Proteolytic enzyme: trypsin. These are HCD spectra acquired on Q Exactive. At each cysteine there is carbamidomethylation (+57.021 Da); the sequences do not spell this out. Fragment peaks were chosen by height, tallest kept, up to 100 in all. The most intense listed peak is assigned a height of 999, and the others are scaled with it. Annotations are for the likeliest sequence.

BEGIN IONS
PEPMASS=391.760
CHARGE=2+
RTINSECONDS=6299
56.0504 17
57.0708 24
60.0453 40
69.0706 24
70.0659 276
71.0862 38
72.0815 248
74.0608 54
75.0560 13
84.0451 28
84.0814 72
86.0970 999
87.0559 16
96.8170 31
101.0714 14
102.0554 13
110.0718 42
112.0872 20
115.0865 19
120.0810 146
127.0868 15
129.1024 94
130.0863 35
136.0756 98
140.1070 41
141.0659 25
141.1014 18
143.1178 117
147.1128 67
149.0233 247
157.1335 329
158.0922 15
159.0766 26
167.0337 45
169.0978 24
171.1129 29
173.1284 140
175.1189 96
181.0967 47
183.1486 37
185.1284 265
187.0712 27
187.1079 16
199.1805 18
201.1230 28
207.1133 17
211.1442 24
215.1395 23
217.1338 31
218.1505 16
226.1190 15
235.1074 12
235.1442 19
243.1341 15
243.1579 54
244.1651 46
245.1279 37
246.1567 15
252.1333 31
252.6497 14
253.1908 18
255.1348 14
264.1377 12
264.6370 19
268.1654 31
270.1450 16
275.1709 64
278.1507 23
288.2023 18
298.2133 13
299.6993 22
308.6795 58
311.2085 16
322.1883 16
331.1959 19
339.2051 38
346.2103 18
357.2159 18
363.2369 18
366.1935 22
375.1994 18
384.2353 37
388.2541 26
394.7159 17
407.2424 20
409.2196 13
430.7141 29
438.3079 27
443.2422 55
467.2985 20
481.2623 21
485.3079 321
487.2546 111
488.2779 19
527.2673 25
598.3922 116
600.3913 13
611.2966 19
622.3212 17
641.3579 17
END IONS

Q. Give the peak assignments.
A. 86.0970 (L/I immonium); 157.1335 (a2); 485.3079 (y5); 70.0659 (P immonium); 185.1284 (b2); 143.1178 (int. LG-CO); 598.3922 (y6); 129.1024 (y1-H2O); 84.0814 (K-NH3 immonium); 147.1128 (y1); 275.1709 (y3); 243.1579 (y5++); 339.2051 (int. PLGA); 183.1486 (int. IP-CO); 130.0863 (y1-NH3); 268.1654 (int. PLG); 171.1129 (int. LG); 201.1230 (y2-NH3); 388.2541 (y4); 211.1442 (int. IP); 299.6993 (y6++); 218.1505 (y2); 298.2133 (b3)

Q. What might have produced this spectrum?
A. ALIPLGAK
Confidence in the match: firm, 99%

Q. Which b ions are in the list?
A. b2 and b3.

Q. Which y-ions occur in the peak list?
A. y1, y2, y3, y4, y5 and y6.